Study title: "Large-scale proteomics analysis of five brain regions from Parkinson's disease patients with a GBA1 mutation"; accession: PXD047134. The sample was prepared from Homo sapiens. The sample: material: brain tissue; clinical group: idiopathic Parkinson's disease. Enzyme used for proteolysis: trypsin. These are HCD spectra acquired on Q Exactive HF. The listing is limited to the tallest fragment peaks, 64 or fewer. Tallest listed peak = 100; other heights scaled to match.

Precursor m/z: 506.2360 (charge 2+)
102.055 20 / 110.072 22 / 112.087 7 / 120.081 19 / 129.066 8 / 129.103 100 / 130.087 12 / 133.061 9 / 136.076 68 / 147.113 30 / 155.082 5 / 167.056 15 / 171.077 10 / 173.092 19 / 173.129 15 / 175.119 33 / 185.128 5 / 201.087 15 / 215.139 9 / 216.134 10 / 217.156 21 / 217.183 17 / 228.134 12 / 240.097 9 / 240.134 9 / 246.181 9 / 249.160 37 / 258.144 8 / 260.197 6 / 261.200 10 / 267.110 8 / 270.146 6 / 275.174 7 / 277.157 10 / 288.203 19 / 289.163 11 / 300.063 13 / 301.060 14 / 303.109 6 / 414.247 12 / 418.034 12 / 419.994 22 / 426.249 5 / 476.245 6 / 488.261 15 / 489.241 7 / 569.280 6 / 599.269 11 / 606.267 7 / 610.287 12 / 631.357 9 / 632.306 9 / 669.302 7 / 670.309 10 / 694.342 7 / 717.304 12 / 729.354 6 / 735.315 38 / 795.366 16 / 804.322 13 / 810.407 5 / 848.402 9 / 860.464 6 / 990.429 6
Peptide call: YIEDDTQK
Confidence: 0.99
PTMs: none
Elemental formula: C43H66N10O18
Error: +1.8 ppm
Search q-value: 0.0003
Order not shown by the fragments: D4-T6
Peaks accounted for: imm(E) = 102.06, y1-H2O = 129.10, y1-NH3 = 130.09, imm(Y) = 136.08, y1 = 147.11, a2 = 249.16, y2-NH3 = 258.14, y2 = 275.17, b2 = 277.16, y5 = 606.27, y6-H2O = 717.30, y6 = 735.32, y7 = 848.40